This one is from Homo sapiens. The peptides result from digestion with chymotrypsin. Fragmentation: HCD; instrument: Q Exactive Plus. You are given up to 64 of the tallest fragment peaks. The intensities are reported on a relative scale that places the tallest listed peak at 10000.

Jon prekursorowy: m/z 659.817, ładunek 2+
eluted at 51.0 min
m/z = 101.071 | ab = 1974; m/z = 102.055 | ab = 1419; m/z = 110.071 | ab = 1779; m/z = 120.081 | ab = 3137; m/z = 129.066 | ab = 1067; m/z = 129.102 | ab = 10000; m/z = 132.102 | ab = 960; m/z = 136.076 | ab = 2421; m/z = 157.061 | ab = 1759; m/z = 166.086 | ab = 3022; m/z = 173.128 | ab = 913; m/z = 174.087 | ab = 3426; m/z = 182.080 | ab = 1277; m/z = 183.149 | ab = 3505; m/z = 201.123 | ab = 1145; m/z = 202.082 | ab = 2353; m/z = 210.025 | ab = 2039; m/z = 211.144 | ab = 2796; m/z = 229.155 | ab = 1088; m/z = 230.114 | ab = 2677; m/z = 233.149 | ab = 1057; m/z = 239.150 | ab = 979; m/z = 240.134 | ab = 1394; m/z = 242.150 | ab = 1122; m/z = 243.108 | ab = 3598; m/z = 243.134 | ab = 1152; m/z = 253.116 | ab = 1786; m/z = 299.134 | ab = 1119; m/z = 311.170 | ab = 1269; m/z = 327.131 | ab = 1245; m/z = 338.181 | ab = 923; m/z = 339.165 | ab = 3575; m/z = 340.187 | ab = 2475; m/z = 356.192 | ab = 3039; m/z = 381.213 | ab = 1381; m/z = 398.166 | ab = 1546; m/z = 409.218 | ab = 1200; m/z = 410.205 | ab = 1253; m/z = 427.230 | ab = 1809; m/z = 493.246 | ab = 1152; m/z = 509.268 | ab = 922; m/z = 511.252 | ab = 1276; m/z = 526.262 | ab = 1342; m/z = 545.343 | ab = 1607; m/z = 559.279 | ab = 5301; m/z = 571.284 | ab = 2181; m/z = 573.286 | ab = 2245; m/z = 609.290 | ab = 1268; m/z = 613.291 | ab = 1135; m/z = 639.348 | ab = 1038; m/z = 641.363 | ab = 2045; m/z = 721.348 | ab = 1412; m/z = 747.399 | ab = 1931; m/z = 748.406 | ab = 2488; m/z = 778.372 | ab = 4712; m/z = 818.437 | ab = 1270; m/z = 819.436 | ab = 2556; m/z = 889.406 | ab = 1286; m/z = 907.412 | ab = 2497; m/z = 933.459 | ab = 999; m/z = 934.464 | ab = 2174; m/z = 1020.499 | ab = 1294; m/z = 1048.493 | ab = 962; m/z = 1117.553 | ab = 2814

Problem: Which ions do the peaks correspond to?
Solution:
166.086 y1
253.116 y2
381.213 y3
509.268 y4
721.348 y6
778.372 y7
907.412 y8
1020.499 y9
1117.553 y10
559.279 y10 2+
202.082 b2
299.134 b3
889.406 y8-H2O
174.087 a2
340.187 int. PLE
398.166 int. GPDQ
609.290 int. PLEGPD
101.071 imm Q
102.055 imm E
120.081 imm F

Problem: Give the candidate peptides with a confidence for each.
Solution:
1) NSPLEGPDQKSF - 0.99

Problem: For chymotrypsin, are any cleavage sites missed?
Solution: Yes; the enzyme missed 1, after L4.